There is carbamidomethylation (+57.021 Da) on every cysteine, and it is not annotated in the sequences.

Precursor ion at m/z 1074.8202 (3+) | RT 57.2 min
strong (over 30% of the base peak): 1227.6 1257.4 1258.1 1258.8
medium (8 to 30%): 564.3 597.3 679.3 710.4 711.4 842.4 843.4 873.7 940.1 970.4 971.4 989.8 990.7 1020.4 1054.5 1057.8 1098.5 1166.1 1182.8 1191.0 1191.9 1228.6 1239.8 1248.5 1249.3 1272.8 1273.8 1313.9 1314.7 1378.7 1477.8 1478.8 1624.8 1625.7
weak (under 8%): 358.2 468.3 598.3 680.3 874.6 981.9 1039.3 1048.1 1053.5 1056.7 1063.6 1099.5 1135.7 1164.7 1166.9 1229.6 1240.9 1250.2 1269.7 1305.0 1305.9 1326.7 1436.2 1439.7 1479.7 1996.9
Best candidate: (pyro)-QQLDELPM(ox)MVHGVFNGTVEQQYDCTQR
ID confidence: 45%
Competing matches: (pyro)-QQLDELPMM(ox)VHGVFNGTVEQQYDCTQR (40%)
From protein: Importin subunit alpha (CHLRE_04g215850v5, A8J9Q1) | Location: 70-96 | Organism: Chlamydomonas reinhardtii
Fragment matches, taking the likeliest candidate: 1257.4 -> y21++; 1227.6 -> y9; 842.4 -> y6; 1272.8 -> b22++; 597.3 -> b5; 1228.6 -> y9 M+1; 1477.8 -> b13; 1313.9 -> y22++; 679.3 -> y5; 1020.4 -> y17++; 970.4 -> y7; 710.4 -> b6; 1098.5 -> y8; 1478.8 -> b13 M+1; 873.7 -> y14++; 971.4 -> y7 M+1; 843.4 -> y6 M+1; 1378.7 -> b12; 1624.8 -> b14; 940.1 -> b17-H2O++; 1625.7 -> b14 M+1; 564.3 -> y4; 1191.0 -> b21++; 1099.5 -> y8 M+1; 468.3 -> b4; 598.3 -> b5 M+1; 680.3 -> y5 M+1; 1326.7 -> y10

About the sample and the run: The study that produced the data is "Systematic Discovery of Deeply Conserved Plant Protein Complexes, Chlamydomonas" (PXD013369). In terms of species, the sample is from Chlamydomonas reinhardtii. Experimental condition: run type: fraction series; material: whole cells; fraction: 50. Proteins were cut into peptides with trypsin. Acquired with CID fragmentation. Fragment m/z values are accurate only to about 0.5.